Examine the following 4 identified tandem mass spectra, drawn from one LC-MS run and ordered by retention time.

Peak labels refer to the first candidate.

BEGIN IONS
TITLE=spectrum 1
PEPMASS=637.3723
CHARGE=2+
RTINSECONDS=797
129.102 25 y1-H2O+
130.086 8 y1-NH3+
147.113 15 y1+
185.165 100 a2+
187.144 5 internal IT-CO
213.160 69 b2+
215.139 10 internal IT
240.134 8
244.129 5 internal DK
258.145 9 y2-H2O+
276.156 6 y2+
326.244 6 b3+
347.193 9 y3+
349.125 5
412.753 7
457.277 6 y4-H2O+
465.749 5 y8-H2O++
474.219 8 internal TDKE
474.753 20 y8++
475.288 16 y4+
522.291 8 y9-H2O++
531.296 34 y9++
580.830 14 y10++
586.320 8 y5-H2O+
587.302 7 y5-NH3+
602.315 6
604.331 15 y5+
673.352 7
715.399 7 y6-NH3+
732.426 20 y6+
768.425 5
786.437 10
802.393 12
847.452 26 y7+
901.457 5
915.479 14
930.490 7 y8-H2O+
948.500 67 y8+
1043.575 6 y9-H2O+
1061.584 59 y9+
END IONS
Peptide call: LVITDKEKAEK (confidence 99%)

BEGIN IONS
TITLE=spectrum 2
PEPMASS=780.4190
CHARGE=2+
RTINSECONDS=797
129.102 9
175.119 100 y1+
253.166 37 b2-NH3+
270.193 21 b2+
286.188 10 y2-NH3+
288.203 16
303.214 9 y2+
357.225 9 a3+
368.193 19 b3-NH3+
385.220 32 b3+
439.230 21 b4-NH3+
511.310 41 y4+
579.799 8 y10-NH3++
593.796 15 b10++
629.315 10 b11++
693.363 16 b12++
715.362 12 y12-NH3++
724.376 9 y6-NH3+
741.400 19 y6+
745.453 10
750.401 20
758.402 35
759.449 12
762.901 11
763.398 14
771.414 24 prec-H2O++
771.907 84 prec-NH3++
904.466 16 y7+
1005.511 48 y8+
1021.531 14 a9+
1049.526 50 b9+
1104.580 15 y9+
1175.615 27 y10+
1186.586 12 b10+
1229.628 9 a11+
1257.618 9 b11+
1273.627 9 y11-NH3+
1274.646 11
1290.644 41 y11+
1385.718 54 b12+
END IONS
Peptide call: IRDAVTYTEHAKR (confidence 99%)

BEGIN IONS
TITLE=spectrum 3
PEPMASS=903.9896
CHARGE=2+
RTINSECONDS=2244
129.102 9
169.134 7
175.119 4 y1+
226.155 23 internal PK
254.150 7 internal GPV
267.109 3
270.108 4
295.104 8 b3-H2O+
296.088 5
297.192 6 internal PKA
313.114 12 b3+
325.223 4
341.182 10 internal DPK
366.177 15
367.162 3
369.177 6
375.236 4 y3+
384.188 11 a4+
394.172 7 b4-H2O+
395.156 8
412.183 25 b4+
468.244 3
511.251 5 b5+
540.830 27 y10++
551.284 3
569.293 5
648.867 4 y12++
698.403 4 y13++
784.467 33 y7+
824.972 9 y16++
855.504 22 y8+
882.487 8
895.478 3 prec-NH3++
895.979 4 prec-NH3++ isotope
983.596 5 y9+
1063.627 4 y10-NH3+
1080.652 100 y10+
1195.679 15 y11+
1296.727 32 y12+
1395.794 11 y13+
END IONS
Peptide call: (+43.01)-DGPVVTDPKAPNVVVTR (confidence 99%)

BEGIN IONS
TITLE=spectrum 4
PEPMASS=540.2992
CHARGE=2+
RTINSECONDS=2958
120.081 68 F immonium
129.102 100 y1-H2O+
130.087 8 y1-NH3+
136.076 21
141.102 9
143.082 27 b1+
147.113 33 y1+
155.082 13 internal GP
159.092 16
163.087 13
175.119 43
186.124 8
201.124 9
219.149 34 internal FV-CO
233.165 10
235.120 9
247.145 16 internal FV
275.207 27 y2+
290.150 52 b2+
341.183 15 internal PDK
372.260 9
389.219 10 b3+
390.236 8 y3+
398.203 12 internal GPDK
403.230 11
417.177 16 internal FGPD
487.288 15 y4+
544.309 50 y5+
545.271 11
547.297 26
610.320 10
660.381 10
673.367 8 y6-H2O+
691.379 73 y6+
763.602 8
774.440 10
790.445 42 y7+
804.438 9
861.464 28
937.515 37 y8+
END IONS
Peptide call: (+43.01)-VFVFGPDKK (confidence 99%)

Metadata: Species of origin: Homo sapiens. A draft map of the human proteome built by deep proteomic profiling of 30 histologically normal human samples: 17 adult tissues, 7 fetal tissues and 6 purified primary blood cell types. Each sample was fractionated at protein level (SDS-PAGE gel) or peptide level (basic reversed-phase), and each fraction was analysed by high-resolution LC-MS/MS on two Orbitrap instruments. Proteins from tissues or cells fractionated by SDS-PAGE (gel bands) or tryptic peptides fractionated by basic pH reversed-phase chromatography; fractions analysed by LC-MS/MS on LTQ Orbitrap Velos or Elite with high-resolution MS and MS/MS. Recorded for this sample: clinical group: histologically normal; time: adult; material: natural killer cells; extract: basic reversed-phase peptide fractionation; method: basic reversed-phase fractionation, LTQ Orbitrap Elite; fraction: 23. The spectra were recorded with HCD fragmentation.